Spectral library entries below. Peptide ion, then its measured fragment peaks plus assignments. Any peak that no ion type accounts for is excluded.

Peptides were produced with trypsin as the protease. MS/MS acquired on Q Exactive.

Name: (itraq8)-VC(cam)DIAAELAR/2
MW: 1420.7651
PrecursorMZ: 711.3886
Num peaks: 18
158.0922 8 y1-NH3
175.1187 86 y1
229.1286 7 y2-NH3
305.2097 29 whole tag
359.2401 40 y3
376.2848 8 a1
385.2086 9 IAAE internal
404.2774 82 b1
559.3173 22 y5
630.3506 40 y6
679.3396 60 b3
743.4391 99 y7
792.4198 12 b4
858.4656 38 y8
863.4518 27 b5
934.4857 12 b6
1018.4952 100 y9
1063.5381 31 b7
Confidence in the match: high, 99%

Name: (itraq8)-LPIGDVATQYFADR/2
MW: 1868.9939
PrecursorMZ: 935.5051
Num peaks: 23
101.0712 6 Imm-Q
112.0871 5 Imm-R-NH3
136.0756 12 Imm-Y
158.0923 7 y1-NH3
175.1189 39 y1
183.1488 10 PI-CO internal
211.1448 4 PI internal
212.1026 4 TQ-H2O internal
230.1141 3 TQ internal
383.1909 10 PIGD internal
390.2987 23 a1
418.2931 100 b1
482.2598 4 PIGDV internal
508.2519 4 y4
800.4714 4 b5
971.4473 6 y8
1070.5226 20 y9
1185.5624 2 y10
1242.5687 10 y11
1355.6555 2 y12
1434.6809 6 y13-H2O
1435.6722 6 y13-NH3
1452.7097 70 y13
Confidence in the match: high, 99%

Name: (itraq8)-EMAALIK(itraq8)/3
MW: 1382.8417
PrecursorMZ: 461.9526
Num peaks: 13
104.0530 12 Imm-M
282.7008 4 y2²⁺
305.2091 7 whole tag
434.2499 55 b1
451.3143 100 y1
537.2975 6 a2
564.3972 31 y2
565.2904 46 b2
608.3303 6 a3
636.3270 65 b3
679.3650 6 a4
707.3627 79 b4
820.4414 16 b5
Confidence in the match: high, 98%

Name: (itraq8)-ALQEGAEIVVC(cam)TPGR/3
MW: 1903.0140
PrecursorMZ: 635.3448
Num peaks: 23
101.0714 36 Imm-Q
102.0553 49 Imm-E
112.0874 13 Imm-R-NH3
129.0661 25 GA internal
175.1193 54 y1
201.0870 7 AE internal
258.1078 11 QE internal
305.2108 29 whole tag
312.1666 54 y3-NH3
329.1933 38 y3
376.2468 83 b1
430.2409 27 y4
489.3342 52 b2
590.2728 54 y5
617.3915 51 b3
689.3398 100 y6
746.4333 13 b4
788.4096 61 y7
803.4576 40 b5
874.4836 32 b6
901.4901 28 y8
1003.5321 84 b7
1116.6078 10 b8
Confidence in the match: high, 99%

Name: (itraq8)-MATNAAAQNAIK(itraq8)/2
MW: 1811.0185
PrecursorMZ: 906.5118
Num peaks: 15
305.2089 15 whole tag
408.2503 14 a1
436.2483 90 b1
451.3135 100 y1
507.2854 29 b2
564.3948 26 y2
608.3327 12 b3
635.4343 10 y3
722.3724 41 b4
749.4774 13 y4
765.4128 9 a5
793.4122 44 b5
864.4442 48 b6
935.4788 16 b7
1248.6283 15 b10
Confidence in the match: high, 99%

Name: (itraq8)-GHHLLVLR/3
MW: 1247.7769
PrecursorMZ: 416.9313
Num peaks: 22
110.0714 100 Imm-H
112.0870 2 Imm-R-NH3
158.0920 7 y1-NH3
175.1187 23 y1
185.1647 7 LV-CO internal
213.1595 4 LV internal
223.1543 6 HL-CO internal
227.1744 5 LL internal
251.1492 2 HL internal
271.1753 7 y2-NH3
288.2019 4 y2
305.2096 6 whole tag
318.6779 9 b3²⁺
326.2429 2 LLV internal
362.2291 19 b1
370.2451 2 y3-NH3
375.7536 5 y6²⁺
387.2698 4 y3
471.2941 15 a2
499.2874 18 b2
500.3542 16 y4
613.4365 17 y5
Confidence in the match: high, 99%